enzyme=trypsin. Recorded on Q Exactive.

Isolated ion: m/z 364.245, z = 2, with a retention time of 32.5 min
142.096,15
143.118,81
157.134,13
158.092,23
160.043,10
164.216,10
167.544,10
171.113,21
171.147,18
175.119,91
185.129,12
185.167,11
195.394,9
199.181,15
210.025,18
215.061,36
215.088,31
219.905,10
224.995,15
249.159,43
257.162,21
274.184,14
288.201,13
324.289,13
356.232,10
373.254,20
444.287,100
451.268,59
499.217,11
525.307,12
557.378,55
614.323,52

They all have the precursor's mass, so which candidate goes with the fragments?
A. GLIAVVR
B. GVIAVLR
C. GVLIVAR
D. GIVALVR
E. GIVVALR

Answer: A
The matched b and y ions number 6 for A, 2 for B, 1 for C, 4 for D and 4 for E.

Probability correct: 0.98
Assigned peaks:
y_1	175.119
y_2	274.184
y_3	373.254
y_4	444.287
y_5	557.378
b_2	171.113
y_1-NH3	158.092
y_2-NH3	257.162
y_3-NH3	356.232
a_2	143.118
int. IA-CO	157.134
int. IA	185.129